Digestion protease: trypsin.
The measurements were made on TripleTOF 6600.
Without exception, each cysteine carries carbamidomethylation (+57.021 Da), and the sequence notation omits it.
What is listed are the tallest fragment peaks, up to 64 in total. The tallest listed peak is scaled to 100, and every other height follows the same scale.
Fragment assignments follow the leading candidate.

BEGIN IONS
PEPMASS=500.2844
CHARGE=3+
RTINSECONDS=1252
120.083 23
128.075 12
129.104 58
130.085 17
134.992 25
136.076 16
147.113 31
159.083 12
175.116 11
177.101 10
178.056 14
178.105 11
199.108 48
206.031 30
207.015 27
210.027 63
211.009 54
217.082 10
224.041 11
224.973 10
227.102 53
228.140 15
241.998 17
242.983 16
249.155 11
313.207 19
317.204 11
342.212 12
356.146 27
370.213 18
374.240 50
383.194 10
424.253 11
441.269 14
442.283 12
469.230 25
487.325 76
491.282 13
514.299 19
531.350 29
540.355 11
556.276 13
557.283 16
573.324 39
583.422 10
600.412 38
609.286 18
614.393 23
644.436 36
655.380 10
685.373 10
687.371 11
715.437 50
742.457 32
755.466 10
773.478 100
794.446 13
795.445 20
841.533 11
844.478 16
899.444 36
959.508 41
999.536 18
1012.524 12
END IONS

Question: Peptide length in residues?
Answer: The peptide is 14 residues long.

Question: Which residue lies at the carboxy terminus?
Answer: Lysine, i.e. K.

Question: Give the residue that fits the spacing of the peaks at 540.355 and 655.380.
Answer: Observed difference: 115.025. Matching residue: aspartate (D). Residue mass: 115.027.

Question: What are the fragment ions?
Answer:
  147.113 y1 +K
  374.240 y4 +GGI
  487.325 y5 +L
  600.412 y6 +L
  715.437 y7 +D
  844.478 y8 +E
  959.508 y9 +D
  342.212 b3 +VKN
  540.355 b5 +VV
  655.380 b6 +D
  899.444 b8 +ED
  1012.524 b9 +L
  129.104 y1-H2O
  130.085 y1-NH3
  424.253 b4-NH3

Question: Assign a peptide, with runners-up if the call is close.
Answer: VKNVVDEDLLGGIK
Conf.: 99%

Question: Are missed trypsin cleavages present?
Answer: No cut occurred after K2, so the count is 1.

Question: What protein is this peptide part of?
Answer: ATP synthase subunit delta (atpH, Q6HAX6), residues 140 to 153.

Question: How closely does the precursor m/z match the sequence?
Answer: The mass error is -5.9 ppm, as the calculated m/z is 500.2874.

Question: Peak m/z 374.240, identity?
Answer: m/z 374.240 is due to y4, that is, the last 4 residues (GGIK), charge 1+.